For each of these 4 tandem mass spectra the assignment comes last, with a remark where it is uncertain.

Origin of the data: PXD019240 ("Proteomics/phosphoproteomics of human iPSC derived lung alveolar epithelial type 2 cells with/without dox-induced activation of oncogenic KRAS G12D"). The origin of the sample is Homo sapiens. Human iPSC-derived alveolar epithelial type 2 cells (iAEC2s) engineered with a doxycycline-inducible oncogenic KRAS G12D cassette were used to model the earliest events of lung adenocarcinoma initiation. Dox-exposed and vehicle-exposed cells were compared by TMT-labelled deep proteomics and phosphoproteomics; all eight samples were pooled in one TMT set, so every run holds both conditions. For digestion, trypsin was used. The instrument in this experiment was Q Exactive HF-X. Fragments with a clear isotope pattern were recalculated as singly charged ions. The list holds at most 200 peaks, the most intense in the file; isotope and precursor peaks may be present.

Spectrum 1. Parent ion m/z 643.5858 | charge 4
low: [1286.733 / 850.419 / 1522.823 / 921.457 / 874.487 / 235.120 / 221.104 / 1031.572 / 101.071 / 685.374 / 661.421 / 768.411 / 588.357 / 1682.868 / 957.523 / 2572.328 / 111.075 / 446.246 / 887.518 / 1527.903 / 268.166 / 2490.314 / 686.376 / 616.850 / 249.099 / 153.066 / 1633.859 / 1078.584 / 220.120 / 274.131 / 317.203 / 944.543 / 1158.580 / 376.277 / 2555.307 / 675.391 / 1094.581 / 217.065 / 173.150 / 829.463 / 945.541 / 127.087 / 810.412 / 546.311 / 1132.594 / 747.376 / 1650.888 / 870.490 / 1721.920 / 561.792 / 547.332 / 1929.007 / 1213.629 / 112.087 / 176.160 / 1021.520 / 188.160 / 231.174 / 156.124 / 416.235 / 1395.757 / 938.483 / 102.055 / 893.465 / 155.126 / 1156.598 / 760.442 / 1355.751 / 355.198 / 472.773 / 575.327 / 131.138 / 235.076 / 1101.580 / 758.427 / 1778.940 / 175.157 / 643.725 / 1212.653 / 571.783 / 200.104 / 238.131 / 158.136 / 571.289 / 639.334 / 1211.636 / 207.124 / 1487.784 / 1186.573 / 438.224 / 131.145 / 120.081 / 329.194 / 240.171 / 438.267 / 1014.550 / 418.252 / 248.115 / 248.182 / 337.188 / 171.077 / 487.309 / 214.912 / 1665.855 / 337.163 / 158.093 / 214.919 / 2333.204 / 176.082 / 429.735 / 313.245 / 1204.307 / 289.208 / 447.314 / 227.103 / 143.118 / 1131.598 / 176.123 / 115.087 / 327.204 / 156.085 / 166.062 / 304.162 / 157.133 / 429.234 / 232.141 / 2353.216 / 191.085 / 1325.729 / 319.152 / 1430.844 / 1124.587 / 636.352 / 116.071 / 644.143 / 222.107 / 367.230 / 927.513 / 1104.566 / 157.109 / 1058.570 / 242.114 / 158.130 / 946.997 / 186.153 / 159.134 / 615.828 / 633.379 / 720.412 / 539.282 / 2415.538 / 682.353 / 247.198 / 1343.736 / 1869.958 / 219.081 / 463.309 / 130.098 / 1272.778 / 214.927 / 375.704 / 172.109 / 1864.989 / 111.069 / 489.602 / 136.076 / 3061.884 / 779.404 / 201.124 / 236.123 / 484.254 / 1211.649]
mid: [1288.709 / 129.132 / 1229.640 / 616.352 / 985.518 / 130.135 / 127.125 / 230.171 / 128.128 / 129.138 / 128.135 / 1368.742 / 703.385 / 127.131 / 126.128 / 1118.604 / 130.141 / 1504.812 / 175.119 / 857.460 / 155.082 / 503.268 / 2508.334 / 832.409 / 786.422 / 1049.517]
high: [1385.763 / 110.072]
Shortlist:
* [+229.1629]-SEGLSM[+15.9949]AQHPGLSSGPEK[+229.1629]ER - firm
Chemical formula: C102[13C]8H181N29[15N]2O37S; Matched intensity: 79%; From protein: rRNA methyltransferase 1, mitochondrial (MRM1, Q6IN84)
Peak identities: Q immonium at 101.071, E immonium at 102.055, H immonium at 110.072, H immonium M+1 at 111.075, R-NH3 immonium at 112.087, reporter ion at 126.128, internal-PG-CO at 127.087, reporter ion at 127.125, reporter ion at 127.131, reporter ion at 128.128, reporter ion at 128.135, reporter ion at 129.132, reporter ion at 129.138, reporter ion at 130.135, reporter ion at 130.141, reporter ion at 131.138, reporter ion at 131.145, internal-PG at 155.082, internal-PG M+1 at 156.085, y1-H2O+ at 157.109, y1-NH3+ at 158.093, internal-AQ-CO at 172.109, y1+ at 175.119, y1+ M+1 at 176.123, internal-M[+15.9949]A-CO at 191.085, internal-AQ at 200.104, internal-LS at 201.124, internal-HP-CO at 207.124, internal-SM[+15.9949]-H2O at 217.065, internal-M[+15.9949]A at 219.081, internal-PE at 227.103, whole tag at 230.171, whole tag M+1 at 231.174, internal-SM[+15.9949] at 235.076, internal-HP at 235.120, internal-HP M+1 at 236.123, internal-SGP at 242.114, internal-PGL at 268.166, a1+ at 289.208, y2+ at 304.162, b1+ at 317.203, internal-AQH at 337.163, internal-PGLS at 355.198, a2+ at 418.252, b2+ at 446.246, y6++ at 472.773, internal-EK[+229.1629] at 487.309, b3+ at 503.268, a4+ at 588.357, b4+ at 616.352, precursor-NH3++++ at 639.334, y3+ at 661.421, a5+ at 675.391, b5-H2O+ at 685.374, b5-H2O+ M+1 at 686.376, b5+ at 703.385, b6-CH4SO+ at 786.422, b6-H2O+ at 832.409, b6+ at 850.419, b7-CH4SO+ at 857.460, y5-NH3+ at 870.490, y5+ at 887.518, a7+ at 893.465, b7+ at 921.457, y6-NH3+ at 927.513, y6+ at 944.543, y6+ M+1 at 945.541, b8-CH4SO+ at 985.518, y7-NH3+ at 1014.550, a8+ at 1021.520, y7+ at 1031.572, b8+ at 1049.517, y8-NH3+ at 1101.580, y8+ at 1118.604, a9+ at 1158.580, b9+ at 1186.573, y10+ at 1288.709, y11-NH3+ at 1368.742, y11+ at 1385.763, y12-H2O+ at 1504.812, y12+ at 1522.823, y13-NH3+ at 1633.859, y13+ at 1650.888, y14+ at 1721.920

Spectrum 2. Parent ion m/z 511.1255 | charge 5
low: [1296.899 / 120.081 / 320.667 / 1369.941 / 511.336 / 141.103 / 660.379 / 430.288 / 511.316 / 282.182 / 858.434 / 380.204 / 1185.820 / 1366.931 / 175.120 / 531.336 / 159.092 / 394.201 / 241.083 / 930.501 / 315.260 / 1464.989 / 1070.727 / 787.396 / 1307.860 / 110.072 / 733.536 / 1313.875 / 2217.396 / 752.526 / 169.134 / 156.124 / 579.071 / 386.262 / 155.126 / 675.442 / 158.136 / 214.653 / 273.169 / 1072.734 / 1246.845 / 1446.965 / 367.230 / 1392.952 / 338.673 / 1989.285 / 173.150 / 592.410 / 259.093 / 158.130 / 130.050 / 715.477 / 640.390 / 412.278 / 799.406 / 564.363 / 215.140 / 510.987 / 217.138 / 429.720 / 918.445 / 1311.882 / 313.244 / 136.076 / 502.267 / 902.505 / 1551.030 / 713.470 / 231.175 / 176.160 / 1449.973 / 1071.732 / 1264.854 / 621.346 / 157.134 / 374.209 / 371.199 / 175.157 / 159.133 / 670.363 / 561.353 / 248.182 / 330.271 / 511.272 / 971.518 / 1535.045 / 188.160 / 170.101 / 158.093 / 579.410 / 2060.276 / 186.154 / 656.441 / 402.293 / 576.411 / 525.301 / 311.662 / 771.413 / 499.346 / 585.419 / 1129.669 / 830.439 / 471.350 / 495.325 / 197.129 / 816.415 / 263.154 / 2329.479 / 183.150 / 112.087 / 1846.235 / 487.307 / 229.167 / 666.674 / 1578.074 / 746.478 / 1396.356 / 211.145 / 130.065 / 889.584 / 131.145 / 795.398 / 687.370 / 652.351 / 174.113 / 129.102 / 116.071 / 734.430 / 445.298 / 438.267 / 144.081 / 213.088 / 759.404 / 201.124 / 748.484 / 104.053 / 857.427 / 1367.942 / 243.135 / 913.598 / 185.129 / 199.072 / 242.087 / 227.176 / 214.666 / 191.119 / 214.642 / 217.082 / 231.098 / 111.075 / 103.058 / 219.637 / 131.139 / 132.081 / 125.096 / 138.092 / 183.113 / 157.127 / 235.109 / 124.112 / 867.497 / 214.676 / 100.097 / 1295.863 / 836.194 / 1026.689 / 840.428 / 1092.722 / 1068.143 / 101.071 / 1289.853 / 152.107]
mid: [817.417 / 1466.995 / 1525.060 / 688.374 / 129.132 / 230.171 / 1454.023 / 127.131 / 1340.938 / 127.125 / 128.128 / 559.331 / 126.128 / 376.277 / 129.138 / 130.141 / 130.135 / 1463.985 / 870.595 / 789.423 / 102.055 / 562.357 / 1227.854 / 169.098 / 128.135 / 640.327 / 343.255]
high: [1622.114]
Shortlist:
* [+229.1629]-LSEEELPAILK[+229.1629]HK[+229.1629]K[+229.1629] - firm
Chemical formula: C106[13C]16H207N23[15N]4O30; Matched intensity: 72%
Peak identities: E immonium at 102.055, E immonium M+1 at 103.058, H immonium at 110.072, H immonium M+1 at 111.075, reporter ion at 126.128, reporter ion at 127.125, reporter ion at 127.131, reporter ion at 128.128, reporter ion at 128.135, reporter ion at 129.132, reporter ion at 129.138, reporter ion at 130.135, reporter ion at 130.141, reporter ion at 131.139, reporter ion at 131.145, internal-PA-CO at 141.103, internal-AI-CO at 157.134, internal-PA at 169.098, internal-PA M+1 at 170.101, internal-LP-CO at 183.150, internal-AI at 185.129, internal-SE-H2O at 199.072, internal-LP at 211.145, internal-EL-CO at 215.140, internal-SE at 217.082, internal-IL at 227.176, whole tag at 230.171, internal-EE-CO at 231.098, whole tag M+1 at 231.175, internal-EE-H2O at 241.083, internal-EE-H2O M+1 at 242.087, internal-EL at 243.135, internal-EE at 259.093, internal-LPA at 282.182, a1+ at 315.260, b1+ at 343.255, y1+ at 376.277, a2+ at 402.293, b2-H2O+ at 412.278, b2+ at 430.288, internal-LK[+229.1629] at 471.350, internal-K[+229.1629]H at 495.325, a3+ at 531.336, b3+ at 559.331, y9+++ at 579.071, y9+++ M+1 at 579.410, a4+ at 660.379, b4-H2O+ at 670.363, b4+ at 688.374, y2+ at 733.536, internal-PAILK[+229.1629] at 752.526, a5+ at 789.423, b5-H2O+ at 799.406, b5+ at 817.417, y3+ at 870.595, internal-PAILK[+229.1629]H at 889.584, a6+ at 902.505, b6+ at 930.501, y4+ at 1227.854, y5+ at 1340.938, y6+ at 1454.023, y7+ at 1525.060, y8+ at 1622.114, y10-H2O+ at 1846.235

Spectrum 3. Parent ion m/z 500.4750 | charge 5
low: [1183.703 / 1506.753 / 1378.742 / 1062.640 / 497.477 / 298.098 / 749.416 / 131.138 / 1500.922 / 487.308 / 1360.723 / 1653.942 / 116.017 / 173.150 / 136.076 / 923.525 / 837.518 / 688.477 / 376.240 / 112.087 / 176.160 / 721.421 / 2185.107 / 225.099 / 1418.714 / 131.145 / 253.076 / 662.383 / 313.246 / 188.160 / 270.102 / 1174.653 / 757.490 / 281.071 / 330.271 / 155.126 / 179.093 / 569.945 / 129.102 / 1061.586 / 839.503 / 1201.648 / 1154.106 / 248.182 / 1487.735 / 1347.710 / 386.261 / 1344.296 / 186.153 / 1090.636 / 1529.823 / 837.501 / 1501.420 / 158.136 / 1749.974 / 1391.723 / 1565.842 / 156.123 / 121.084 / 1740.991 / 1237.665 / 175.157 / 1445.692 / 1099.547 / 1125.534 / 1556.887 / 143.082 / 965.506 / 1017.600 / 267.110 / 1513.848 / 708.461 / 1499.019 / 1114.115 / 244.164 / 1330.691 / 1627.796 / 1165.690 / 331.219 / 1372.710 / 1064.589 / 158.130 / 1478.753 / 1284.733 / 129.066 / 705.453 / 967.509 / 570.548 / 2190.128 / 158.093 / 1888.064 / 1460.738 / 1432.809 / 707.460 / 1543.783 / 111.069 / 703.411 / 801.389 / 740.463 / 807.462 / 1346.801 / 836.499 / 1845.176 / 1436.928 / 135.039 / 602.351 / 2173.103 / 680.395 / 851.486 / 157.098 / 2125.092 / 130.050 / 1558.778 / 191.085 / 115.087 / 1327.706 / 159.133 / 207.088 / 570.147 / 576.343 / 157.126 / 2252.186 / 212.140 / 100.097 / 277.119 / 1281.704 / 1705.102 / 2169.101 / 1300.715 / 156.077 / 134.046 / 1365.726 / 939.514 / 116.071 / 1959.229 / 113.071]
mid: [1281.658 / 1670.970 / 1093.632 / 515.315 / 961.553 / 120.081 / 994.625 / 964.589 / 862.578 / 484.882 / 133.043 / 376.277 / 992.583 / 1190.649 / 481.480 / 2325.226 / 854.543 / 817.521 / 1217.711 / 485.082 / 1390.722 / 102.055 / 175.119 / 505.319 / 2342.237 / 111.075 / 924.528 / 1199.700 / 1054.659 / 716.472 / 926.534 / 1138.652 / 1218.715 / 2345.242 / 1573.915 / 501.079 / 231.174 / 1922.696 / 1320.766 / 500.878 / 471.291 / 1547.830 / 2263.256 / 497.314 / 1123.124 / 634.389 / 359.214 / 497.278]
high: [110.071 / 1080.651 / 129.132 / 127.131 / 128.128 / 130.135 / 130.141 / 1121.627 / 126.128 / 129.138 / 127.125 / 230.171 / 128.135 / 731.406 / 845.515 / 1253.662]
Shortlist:
* [+229.1629]-EK[+229.1629]EFEC[+57.0215]HSMK[+229.1629]EK[+229.1629] - firm
Chemical formula: C98[13C]16H184N22[15N]4O31S2; Matched intensity: 68%; From protein: Thyroid receptor-interacting protein 11 (TRIP11, Q15643)
Peak identities: E immonium at 102.055, H immonium at 110.071, H immonium M+1 at 111.075, F immonium at 120.081, F immonium M+1 at 121.084, reporter ion at 126.128, reporter ion at 127.125, reporter ion at 127.131, reporter ion at 128.128, reporter ion at 128.135, reporter ion at 129.132, reporter ion at 129.138, reporter ion at 130.135, reporter ion at 130.141, reporter ion at 131.138, reporter ion at 131.145, C(cam) immonium at 133.043, C(cam) immonium M+1 at 134.046, internal-HS-H2O at 207.088, internal-HS at 225.099, whole tag at 230.171, whole tag M+1 at 231.174, internal-C[+57.0215]H-CO at 270.102, internal-EF at 277.119, internal-C[+57.0215]H at 298.098, a1+ at 331.219, b1+ at 359.214, y1+ at 376.277, y2-H2O+ at 487.308, y4++ at 497.314, y2+ at 505.319, internal-SMK[+229.1629] at 576.343, a2+ at 688.477, b2+ at 716.472, a3+ at 817.521, b3+ at 845.515, y3+ at 862.578, a4+ at 964.589, b4+ at 992.583, y5-H2O+ at 1062.640, y5+ at 1080.651, a5+ at 1093.632, b5+ at 1121.627, y6-H2O+ at 1199.700, y6+ at 1217.711, y6+ M+1 at 1218.715, a6+ at 1253.662, b6+ at 1281.658, y7-NH3+ at 1360.723, a7+ at 1390.722, a7+ M+1 at 1391.723, b7+ at 1418.714, b8-H2O+ at 1487.735

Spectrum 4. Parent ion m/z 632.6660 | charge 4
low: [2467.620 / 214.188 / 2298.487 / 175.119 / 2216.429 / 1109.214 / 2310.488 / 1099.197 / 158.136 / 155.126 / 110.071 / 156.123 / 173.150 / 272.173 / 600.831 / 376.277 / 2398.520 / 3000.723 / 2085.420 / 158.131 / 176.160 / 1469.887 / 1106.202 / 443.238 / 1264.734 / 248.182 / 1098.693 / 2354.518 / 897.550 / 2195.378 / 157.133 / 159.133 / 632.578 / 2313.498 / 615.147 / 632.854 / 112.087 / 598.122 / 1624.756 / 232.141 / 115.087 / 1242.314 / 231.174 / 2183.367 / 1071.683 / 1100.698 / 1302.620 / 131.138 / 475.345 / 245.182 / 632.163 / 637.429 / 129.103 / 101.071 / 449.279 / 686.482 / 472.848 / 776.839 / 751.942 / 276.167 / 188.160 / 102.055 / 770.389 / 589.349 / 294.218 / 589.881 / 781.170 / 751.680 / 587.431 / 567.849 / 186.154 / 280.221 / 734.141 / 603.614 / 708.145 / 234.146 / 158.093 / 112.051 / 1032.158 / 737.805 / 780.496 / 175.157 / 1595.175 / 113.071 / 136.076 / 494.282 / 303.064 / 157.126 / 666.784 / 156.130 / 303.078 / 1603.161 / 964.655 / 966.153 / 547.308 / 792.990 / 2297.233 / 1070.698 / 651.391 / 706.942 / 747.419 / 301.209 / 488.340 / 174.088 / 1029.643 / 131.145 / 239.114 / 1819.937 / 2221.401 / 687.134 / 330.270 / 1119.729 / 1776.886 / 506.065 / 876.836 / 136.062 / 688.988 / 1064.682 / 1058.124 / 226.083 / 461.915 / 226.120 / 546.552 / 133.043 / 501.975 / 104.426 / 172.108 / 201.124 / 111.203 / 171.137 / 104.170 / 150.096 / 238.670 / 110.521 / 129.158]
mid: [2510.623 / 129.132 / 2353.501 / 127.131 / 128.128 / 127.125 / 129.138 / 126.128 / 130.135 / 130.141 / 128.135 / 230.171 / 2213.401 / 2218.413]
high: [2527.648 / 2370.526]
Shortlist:
* [+229.1629]-K[+229.1629]K[+229.1629]LSEK[+229.1629]PK[+229.1629]PNGR - tentative
Peak identities: E immonium at 102.055, R-NH3 immonium at 112.087, reporter ion at 126.128, reporter ion at 127.125, reporter ion at 127.131, reporter ion at 128.128, reporter ion at 128.135, reporter ion at 129.132, reporter ion at 129.138, reporter ion at 130.135, reporter ion at 130.141, reporter ion at 131.138, reporter ion at 131.145, y1-NH3+ at 158.093, y1+ at 175.119, whole tag at 230.171, whole tag M+1 at 231.174, y2+ at 232.141, b1++ at 294.218, y4+ at 443.238, y6++ at 449.279, b2++ at 472.848, b1+ at 587.431, b5++ at 637.429, y6+ at 897.550, b8+ at 2085.420, b11+ at 2353.501, b11+ M+1 at 2354.518, precursor+ at 2527.648